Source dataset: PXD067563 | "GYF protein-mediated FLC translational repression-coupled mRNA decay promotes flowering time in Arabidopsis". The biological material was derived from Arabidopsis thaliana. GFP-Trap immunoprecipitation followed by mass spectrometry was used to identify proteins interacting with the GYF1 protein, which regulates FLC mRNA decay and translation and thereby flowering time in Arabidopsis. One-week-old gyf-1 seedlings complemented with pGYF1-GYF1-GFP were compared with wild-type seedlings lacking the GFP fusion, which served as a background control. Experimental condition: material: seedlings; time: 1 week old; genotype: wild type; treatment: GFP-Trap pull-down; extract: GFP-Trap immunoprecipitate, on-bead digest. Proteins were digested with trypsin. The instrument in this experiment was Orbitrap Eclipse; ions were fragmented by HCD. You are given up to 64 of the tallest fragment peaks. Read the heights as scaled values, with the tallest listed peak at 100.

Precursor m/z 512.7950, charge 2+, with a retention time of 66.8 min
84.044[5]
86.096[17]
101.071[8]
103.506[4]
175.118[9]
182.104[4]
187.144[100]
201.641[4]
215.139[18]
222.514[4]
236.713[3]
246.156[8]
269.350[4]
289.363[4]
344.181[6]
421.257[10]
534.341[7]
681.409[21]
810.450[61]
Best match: TIEFLFVR 99%
Formula: C50H77N11O12; Share of listed intensity explained: 86%; Bond coverage: 5 of 7; Observed mass: 1023.575 Da; Stretches of unproven order: T1-I2, F6-V7
Fragment annotation:
84.044[5] "immonium E-H2O"
86.096[17] "immonium L/I"
101.071[8] "n/a"
103.506[4] "n/a"
175.118[9] "y1"
182.104[4] "n/a"
187.144[100] "a2"
201.641[4] "n/a"
215.139[18] "b2"
222.514[4] "n/a"
236.713[3] "n/a"
246.156[8] "n/a"
269.350[4] "n/a"
289.363[4] "n/a"
344.181[6] "b3"
421.257[10] "y3"
534.341[7] "y4"
681.409[21] "y5"
810.450[61] "y6"